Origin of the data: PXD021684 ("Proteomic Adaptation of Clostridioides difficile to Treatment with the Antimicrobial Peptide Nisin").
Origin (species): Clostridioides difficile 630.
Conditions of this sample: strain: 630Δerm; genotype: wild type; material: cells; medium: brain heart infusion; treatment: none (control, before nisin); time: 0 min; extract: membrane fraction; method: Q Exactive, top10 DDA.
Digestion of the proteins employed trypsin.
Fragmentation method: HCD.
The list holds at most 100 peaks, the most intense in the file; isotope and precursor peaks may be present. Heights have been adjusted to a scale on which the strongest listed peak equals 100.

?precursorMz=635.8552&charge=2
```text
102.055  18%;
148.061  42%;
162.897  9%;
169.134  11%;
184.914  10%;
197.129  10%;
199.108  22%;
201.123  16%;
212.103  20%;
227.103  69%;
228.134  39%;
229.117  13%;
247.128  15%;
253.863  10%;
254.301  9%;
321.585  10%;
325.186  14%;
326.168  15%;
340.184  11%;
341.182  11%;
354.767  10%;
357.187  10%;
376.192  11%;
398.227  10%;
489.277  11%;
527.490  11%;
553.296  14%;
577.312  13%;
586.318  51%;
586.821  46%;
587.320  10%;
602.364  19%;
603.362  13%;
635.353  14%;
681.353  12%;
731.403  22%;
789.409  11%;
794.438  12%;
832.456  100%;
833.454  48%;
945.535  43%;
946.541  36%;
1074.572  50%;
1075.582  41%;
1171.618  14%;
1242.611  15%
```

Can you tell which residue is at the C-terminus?
Arginine, symbol R.

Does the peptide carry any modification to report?
Negative.

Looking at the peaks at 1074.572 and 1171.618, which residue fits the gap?
The step is 97.046; proline (P) has residue mass 97.053 and matches it.

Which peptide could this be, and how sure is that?
VPEITEILSNR (prob. 99%)

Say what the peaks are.
102.055 is imm. E; 169.134 is a2; 197.129 is b2; 199.108 is internal PE-28; 201.123 is internal LS; 227.103 is internal PE; 326.168 is b3; 340.184 is internal PEI; 376.192 is y3; 489.277 is y4; 577.312 is y10-18^2; 586.318 is y10^2; 586.821 is y10^2 M+1; 587.320 is y10^2 M+2; 602.364 is y5; 603.362 is y5 M+1; 731.403 is y6; 832.456 is y7; 833.454 is y7 M+1; 945.535 is y8; 946.541 is y8 M+1; 1074.572 is y9; 1075.582 is y9 M+1; 1171.618 is y10

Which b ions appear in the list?
b2 and b3.

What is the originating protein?
Membrane protein (CD630_08300, Q18A26), residues 177 to 187.

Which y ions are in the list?
y3, y4, y5, y6, y7, y8, y9 and y10.